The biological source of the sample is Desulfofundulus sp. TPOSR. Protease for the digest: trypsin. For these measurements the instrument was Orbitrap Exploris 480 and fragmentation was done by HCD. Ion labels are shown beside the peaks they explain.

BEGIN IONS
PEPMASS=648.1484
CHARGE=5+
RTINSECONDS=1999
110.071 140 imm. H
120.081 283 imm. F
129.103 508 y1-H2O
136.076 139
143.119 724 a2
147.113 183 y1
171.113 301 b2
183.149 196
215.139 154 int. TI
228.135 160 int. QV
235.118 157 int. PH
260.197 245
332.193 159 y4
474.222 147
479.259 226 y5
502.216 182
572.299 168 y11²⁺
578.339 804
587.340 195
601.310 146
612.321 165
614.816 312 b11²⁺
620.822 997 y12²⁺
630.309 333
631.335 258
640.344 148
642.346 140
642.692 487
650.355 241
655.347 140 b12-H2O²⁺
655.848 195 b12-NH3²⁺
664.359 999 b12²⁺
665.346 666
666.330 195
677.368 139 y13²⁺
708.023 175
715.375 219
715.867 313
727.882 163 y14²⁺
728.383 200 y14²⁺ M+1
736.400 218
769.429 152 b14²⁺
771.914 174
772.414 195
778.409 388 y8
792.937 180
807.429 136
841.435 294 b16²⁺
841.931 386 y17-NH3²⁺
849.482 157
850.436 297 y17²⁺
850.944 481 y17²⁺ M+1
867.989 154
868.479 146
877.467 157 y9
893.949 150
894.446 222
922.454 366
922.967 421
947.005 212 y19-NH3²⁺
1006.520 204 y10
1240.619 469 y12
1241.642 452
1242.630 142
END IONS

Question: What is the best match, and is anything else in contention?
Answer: GIEDAKKNMIQVPLSGTTIPHEVIGEFGAGK (confidence 99%)

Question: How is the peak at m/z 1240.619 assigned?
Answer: m/z 1240.619 is due to y12, that is, the last 12 residues (PHEVIGEFGAGK), charge 1+.